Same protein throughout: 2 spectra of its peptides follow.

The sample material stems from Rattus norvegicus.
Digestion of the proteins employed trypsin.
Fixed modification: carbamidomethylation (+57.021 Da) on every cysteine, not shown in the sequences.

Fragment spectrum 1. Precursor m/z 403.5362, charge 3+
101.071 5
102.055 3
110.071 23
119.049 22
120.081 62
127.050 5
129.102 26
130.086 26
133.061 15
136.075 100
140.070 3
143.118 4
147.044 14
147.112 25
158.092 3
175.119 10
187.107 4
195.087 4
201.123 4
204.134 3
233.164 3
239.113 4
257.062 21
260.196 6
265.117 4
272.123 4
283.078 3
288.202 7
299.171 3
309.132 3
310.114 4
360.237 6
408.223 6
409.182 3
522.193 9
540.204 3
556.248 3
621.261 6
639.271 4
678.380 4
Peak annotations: [(147.112, "y1"), (260.196, "y2"), (204.134, "y3^2"), (678.380, "y6"), (408.223, "y7^2"), (129.102, "y1-H2O"), (130.086, "y1-NH3"), (265.117, "a2"), (195.087, "int. HG"), (239.113, "int. TH"), (272.123, "int. GDV"), (310.114, "int. HGD"), (409.182, "int. HGDV"), (102.055, "imm(E)"), (110.071, "imm(H)"), (120.081, "imm(F)"), (136.075, "imm(Y)")]
What it could be:
* YETHGDVFIK: 0.99

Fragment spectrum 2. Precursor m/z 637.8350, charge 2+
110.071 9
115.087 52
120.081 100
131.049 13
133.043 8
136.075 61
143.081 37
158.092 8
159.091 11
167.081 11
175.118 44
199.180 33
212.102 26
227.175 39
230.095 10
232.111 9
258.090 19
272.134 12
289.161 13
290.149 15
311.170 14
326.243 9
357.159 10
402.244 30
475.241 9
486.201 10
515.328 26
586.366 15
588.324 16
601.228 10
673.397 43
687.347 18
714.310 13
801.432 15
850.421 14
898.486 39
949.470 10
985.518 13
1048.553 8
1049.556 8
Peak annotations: [(175.118, "y1"), (475.241, "y3"), (588.324, "y4"), (801.432, "y6"), (898.486, "y7"), (985.518, "y8"), (143.081, "b1"), (290.149, "b2"), (687.347, "b6"), (158.092, "y1-NH3"), (115.087, "a1"), (212.102, "int. PN"), (311.170, "int. PNV"), (120.081, "imm(F)"), (159.091, "imm(W)")]
What it could be:
* [Carbamyl]-VFSPNVLNWR: 0.85

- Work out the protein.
  C-reactive protein (Crp, P48199).

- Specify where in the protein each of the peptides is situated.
  VFSPNVLNWR (196-205), YETHGDVFIK (209-218).

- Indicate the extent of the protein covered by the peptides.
  Covered residues: 20/230 (9%).